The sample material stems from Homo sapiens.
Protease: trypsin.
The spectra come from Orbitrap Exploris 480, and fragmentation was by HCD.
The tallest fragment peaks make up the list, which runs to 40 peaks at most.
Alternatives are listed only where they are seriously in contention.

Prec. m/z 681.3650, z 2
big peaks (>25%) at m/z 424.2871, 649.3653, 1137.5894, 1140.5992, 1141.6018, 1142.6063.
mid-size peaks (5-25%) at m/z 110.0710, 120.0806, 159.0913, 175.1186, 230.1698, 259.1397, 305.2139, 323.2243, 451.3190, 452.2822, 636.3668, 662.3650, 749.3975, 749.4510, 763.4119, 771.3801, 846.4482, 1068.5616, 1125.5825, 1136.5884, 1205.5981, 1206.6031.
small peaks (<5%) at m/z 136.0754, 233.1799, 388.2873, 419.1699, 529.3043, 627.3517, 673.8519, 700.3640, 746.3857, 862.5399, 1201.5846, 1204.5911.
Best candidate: [+304.2071]-FM[+15.9949]TILC[+57.0215]TR
Estimated confidence: 0.99
Modified residues: a TMTpro tag on the N-terminus, oxidation on M2 and carbamidomethylation on C6
Intensity explained: 46%
Backbone bonds with an ion: 4 of 7
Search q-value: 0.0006
Measured neutral mass: 1360.715 Da
Stretches of unproven order: I4-T7
Annotation: {"120.0806": "F immonium", "175.1186": "y1", "259.1397": "y2-NH3", "305.2139": "tag ion", "419.1699": "y3-NH3", "424.2871": "a1", "452.2822": "b1", "636.3668": "b3-CH4SO", "649.3653": "precursor-CH4SO^2", "662.3650": "y5", "700.3640": "b3", "746.3857": "y6-NH3", "749.4510": "b4-CH4SO", "763.4119": "y6", "846.4482": "y7-CH4SO", "862.5399": "b5-CH4SO", "1068.5616": "b6-H2O"}